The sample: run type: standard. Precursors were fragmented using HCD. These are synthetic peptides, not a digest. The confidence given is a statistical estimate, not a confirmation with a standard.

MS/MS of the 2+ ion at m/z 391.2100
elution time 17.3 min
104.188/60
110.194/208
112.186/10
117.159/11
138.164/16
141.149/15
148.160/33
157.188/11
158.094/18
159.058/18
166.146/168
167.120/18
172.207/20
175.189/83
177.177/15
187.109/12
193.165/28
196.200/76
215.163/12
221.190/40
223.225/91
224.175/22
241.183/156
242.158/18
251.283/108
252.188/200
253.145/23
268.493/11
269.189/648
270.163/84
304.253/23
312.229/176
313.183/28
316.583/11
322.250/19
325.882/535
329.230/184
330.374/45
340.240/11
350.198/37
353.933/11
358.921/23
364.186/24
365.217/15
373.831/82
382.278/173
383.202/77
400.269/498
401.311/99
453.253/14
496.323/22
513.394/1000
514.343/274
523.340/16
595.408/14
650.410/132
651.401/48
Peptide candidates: {"MHLAPGR": "60%"}
Neutral mass: 780.405 Da
Identified fragments:
* 158.094 = y_1-NH3
* 364.186 = b_3-H2O
* 383.202 = y_4-NH3